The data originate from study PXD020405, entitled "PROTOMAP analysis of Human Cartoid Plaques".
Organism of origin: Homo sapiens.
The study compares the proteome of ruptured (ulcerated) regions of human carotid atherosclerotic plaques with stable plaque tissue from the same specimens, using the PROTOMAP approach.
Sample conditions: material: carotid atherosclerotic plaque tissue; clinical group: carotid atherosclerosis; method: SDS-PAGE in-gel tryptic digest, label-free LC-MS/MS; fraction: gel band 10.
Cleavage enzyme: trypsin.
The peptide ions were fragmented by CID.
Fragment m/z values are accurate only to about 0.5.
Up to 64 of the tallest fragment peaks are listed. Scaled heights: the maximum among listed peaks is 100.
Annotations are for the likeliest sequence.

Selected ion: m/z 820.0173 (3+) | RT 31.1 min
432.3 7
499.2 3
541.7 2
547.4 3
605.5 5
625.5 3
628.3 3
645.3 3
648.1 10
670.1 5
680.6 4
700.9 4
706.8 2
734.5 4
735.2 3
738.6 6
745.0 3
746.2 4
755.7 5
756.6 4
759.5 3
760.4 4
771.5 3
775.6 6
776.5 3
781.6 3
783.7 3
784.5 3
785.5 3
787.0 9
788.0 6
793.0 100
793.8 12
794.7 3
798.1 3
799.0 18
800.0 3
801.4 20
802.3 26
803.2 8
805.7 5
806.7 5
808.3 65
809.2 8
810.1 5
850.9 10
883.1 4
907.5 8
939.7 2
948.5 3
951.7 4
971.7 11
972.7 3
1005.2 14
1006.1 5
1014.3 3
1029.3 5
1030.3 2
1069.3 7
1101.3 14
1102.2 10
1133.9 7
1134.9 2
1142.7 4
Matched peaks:
| m/z | ion |
|---|---|
| 432.3 | y3 |
| 547.4 | y4 |
| 971.7 | y15 2+ |
| 648.1 | y15 3+ |
| 1101.3 | y18 2+ |
| 759.5 | b7 |
| 499.2 | b5-H2O |
| 1005.2 | b17-H2O 2+ or b17-NH3 2+ |
Peptide call: EQGSDEISHHEKM[+15.9949]EEEDKER
Reliability: high
Backbone bonds with an ion: 5 of 19
From protein: Caldesmon (CALD1, Q05682)
Location: 245-264
Neutral mass: 2457.030 Da